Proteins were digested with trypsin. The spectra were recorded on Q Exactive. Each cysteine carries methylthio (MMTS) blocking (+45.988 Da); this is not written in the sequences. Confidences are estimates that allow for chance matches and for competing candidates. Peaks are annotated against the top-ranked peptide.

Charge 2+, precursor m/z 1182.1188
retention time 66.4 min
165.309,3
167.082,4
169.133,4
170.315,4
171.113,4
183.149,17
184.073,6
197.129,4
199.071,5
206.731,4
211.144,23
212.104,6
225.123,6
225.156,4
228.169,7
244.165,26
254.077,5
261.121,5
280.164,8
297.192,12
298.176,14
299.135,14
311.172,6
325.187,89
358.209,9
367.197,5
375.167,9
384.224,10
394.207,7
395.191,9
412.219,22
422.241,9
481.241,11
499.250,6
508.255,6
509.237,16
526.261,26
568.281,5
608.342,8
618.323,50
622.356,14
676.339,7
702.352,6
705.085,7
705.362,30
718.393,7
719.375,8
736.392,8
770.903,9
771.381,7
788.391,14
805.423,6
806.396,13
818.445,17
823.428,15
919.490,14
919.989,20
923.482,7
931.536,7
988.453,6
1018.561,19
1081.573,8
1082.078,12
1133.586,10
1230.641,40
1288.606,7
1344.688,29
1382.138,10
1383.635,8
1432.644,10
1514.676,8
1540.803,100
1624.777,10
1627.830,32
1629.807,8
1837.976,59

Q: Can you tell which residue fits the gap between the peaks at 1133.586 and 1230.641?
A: For a gap of 97.055, the match is proline (P), with residue mass 97.053.

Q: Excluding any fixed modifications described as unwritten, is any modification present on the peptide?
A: No reportable modification.

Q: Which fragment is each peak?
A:
- 244.165: y_2
- 358.209: y_3
- 618.323: y_5
- 705.362: y_6
- 818.445: y_7
- 931.536: y_8
- 1018.561: y_9
- 1344.688: y_12
- 1540.803: y_14
- 770.903: y_14++
- 1627.830: y_15
- 1837.976: y_17
- 919.490: y_17++
- 1081.573: y_20++
- 299.135: b_3
- 412.219: b_4
- 526.261: b_5
- 736.392: b_7
- 823.428: b_8
- 1133.586: b_11
- 1230.641: b_12
- 184.073: b_2-H2O
- 394.207: b_4-H2O
- 395.191: b_4-NH3
- 508.255: b_5-H2O
- 509.237: b_5-NH3
- 718.393: b_7-H2O
- 719.375: b_7-NH3
- 805.423: b_8-H2O
- 806.396: b_8-NH3
- 384.224: a_4
- 169.133: int(PV-CO)
- 183.149: int(PL-CO)
- 197.129: int(PV)
- 211.144: int(PL)
- 212.104: int(NP)
- 261.121: int(PY)
- 280.164: int(SPL-H2O)
- 298.176: int(SPL)
- 311.172: int(PVN)
- 325.187: int(PLN)
- 375.167: int(PYN)
- 422.241: int(PLNP)
- 608.342: int(PLSPVN)
- 622.356: int(PLNPLS)
- 919.989: y_17++ isotope
- 1082.078: y_20++ isotope

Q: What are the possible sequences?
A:
1) NSPLNPLSPVNPDSILSPYNPK | very strong, 99%

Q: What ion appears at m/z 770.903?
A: For m/z 770.903, the assignment is y_14++: the last 14 residues (PVNPDSILSPYNPK), charge 2+.

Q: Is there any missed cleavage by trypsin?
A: No, none.

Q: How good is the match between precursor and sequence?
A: The computed m/z is 1182.1157; the error is therefore +2.6 ppm.